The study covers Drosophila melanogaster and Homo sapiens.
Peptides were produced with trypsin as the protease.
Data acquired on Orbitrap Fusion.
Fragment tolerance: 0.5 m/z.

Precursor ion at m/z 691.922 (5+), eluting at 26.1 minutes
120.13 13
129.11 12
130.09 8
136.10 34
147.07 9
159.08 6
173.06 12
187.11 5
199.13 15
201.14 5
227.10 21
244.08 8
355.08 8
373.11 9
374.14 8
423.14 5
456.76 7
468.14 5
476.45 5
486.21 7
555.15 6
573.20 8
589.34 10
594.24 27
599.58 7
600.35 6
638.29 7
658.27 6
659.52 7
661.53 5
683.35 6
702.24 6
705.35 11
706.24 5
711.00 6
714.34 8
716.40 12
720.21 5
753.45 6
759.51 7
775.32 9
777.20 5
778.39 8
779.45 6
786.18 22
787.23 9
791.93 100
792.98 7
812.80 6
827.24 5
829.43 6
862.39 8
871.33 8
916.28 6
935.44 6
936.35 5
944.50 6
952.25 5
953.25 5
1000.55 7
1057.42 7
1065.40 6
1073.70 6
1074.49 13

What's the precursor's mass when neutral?
Taking the proton mass 1.00728 off the m/z and then multiplying by 5 gives 3454.574 Da.

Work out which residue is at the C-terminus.
The residue is lysine (K).

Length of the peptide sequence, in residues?
28 amino acid residues.

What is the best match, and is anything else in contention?
- NEELSFYSLPEFEEWKNDTANHHTYNIK	99%

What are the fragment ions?
120.13: immonium F | 129.11: y1-H2O | 136.10: immonium Y | 147.07: y1 | 159.08: immonium W | 227.10: b2-NH3 | 244.08: b2 | 355.08: b3-H2O | 373.11: b3 | 456.76: y7++ | 468.14: b4-H2O | 486.21: b4 | 573.20: b5 | 638.29: y5 | 702.24: b6-H2O | 714.34: y12++ | 716.40: y17+++ | 720.21: b6 | 775.32: y6 | 778.39: y13++ | 791.93: y19+++ | 862.39: y14-H2O++ | 871.33: y14++ | 1000.55: y16++ | 1074.49: y17++

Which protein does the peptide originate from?
DNA topoisomerase 2 (Top2, P15348, Drosophila melanogaster), residues 564 to 591.

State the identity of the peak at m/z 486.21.
For m/z 486.21, the assignment is b4: the first 4 residues (NEEL), charge 1+.

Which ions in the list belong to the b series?
b2, b3, b4, b5 and b6.